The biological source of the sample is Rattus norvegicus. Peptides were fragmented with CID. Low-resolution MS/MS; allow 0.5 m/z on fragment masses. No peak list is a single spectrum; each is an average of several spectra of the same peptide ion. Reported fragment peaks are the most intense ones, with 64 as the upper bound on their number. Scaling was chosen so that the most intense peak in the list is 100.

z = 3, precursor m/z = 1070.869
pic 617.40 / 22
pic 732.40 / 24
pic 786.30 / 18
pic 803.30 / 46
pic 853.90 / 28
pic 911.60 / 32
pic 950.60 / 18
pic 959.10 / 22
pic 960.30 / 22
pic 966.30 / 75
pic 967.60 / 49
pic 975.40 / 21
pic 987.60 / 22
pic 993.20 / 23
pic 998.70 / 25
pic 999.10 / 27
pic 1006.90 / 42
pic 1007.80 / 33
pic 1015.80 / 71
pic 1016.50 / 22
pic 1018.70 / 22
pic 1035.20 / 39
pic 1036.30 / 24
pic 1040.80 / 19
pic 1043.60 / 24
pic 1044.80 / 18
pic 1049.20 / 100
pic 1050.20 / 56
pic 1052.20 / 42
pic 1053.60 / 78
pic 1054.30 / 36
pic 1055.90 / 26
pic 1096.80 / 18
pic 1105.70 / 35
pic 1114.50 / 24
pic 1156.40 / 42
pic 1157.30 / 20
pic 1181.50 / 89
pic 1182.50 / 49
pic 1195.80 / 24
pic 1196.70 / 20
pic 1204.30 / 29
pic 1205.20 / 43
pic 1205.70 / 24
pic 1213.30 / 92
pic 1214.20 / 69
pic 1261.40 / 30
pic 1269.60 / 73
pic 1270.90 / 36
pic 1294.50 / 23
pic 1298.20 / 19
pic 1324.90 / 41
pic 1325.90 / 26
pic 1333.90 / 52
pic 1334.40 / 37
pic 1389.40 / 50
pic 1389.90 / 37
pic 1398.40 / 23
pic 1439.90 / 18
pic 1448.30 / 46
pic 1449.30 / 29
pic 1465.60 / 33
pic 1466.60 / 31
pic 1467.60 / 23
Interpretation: TDVTQQLNTLFQDKLGNINTYADDLQNK
Estimated confidence: firm
Alternatives: none found
Mods: none | Matched intensity: 47% | Backbone bonds with an ion: 18 of 27
Assigned peaks:
pic 617.40 / 22 = y5
pic 732.40 / 24 = y6
pic 786.30 / 18 = b7
pic 803.30 / 46 = y7
pic 853.90 / 28 = y15²⁺
pic 911.60 / 32 = y16²⁺
pic 950.60 / 18 = ?
pic 959.10 / 22 = b17²⁺
pic 960.30 / 22 = ?
pic 966.30 / 75 = y8
pic 967.60 / 49 = ?
pic 975.40 / 21 = y17²⁺
pic 987.60 / 22 = ?
pic 993.20 / 23 = ?
pic 998.70 / 25 = ?
pic 999.10 / 27 = y26³⁺
pic 1006.90 / 42 = ?
pic 1007.80 / 33 = ?
pic 1015.80 / 71 = b18²⁺
pic 1016.50 / 22 = ?
pic 1018.70 / 22 = ?
pic 1035.20 / 39 = ?
pic 1036.30 / 24 = ?
pic 1040.80 / 19 = ?
pic 1043.60 / 24 = ?
pic 1044.80 / 18 = ?
pic 1049.20 / 100 = y18²⁺
pic 1050.20 / 56 = ?
pic 1052.20 / 42 = ?
pic 1053.60 / 78 = ?
pic 1054.30 / 36 = ?
pic 1055.90 / 26 = ?
pic 1096.80 / 18 = ?
pic 1105.70 / 35 = y19²⁺
pic 1114.50 / 24 = b10
pic 1156.40 / 42 = y20²⁺
pic 1157.30 / 20 = ?
pic 1181.50 / 89 = y10
pic 1182.50 / 49 = y10 iso1
pic 1195.80 / 24 = ?
pic 1196.70 / 20 = ?
pic 1204.30 / 29 = ?
pic 1205.20 / 43 = ?
pic 1205.70 / 24 = ?
pic 1213.30 / 92 = y21²⁺
pic 1214.20 / 69 = ?
pic 1261.40 / 30 = b11 or y22-NH3²⁺
pic 1269.60 / 73 = y22²⁺
pic 1270.90 / 36 = ?
pic 1294.50 / 23 = y11
pic 1298.20 / 19 = ?
pic 1324.90 / 41 = ?
pic 1325.90 / 26 = ?
pic 1333.90 / 52 = y23²⁺
pic 1334.40 / 37 = ?
pic 1389.40 / 50 = ?
pic 1389.90 / 37 = ?
pic 1398.40 / 23 = ?
pic 1439.90 / 18 = ?
pic 1448.30 / 46 = y25²⁺
pic 1449.30 / 29 = ?
pic 1465.60 / 33 = y13
pic 1466.60 / 31 = y13 iso1
pic 1467.60 / 23 = ?